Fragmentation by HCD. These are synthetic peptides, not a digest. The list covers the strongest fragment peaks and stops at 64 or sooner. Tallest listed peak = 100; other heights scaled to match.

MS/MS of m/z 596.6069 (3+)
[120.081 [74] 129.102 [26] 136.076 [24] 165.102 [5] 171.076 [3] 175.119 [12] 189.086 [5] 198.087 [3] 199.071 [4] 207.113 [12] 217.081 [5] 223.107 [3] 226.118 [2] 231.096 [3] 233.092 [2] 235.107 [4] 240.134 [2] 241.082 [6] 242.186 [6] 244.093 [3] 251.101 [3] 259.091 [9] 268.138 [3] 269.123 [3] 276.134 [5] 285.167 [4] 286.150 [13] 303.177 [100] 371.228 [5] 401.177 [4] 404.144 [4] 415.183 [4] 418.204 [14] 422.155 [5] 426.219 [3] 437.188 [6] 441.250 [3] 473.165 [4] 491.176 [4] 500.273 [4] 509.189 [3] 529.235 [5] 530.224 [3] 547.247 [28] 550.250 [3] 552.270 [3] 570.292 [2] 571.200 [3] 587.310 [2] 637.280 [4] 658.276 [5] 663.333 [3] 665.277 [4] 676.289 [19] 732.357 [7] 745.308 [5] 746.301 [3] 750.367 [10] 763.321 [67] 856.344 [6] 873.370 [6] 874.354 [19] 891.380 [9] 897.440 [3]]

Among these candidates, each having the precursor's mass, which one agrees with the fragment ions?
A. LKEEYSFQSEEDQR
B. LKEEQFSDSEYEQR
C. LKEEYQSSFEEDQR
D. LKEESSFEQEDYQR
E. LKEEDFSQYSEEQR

A, i.e. LKEEYSFQSEEDQR. b and y ions that find a matching peak: 13 for A, 5 for B, 9 for C, 6 for D and 5 for E.

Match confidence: very strong, 98%
Peak labels: 303.177 = y2; 120.081 = immonium F; 763.321 = y6; 547.247 = y4; 136.076 = immonium Y; 676.289 = y5; 874.354 = y7-NH3; 418.204 = y3; 286.150 = y2-NH3; 175.119 = y1; 207.113 = internal-SF-CO; 750.367 = b6; 259.091 = internal-EE; 891.380 = y7; 732.357 = b6-H2O; 242.186 = b2; 437.188 = y7-H2O^2; 873.370 = y7-H2O; 241.082 = internal-EE-H2O; 422.155 = internal-EEY; 217.081 = internal-SE; 529.235 = y4-H2O; 658.276 = y5-H2O; 276.134 = internal-FQ; 189.086 = internal-SE-CO; 371.228 = b3; 745.308 = y6-H2O; 401.177 = y3-NH3; 404.144 = internal-EEY-H2O; 285.167 = y2-H2O; 199.071 = internal-SE-H2O; 235.107 = internal-SF; 500.273 = b4; 509.189 = internal-EEYS; 897.440 = b7; 663.333 = b5; 231.096 = internal-EE-CO; 223.107 = internal-YS-CO; 550.250 = internal-KEEY; 746.301 = y6-NH3; 251.101 = internal-YS; 530.224 = y4-NH3; 244.093 = internal-DQ; 233.092 = internal-YS-H2O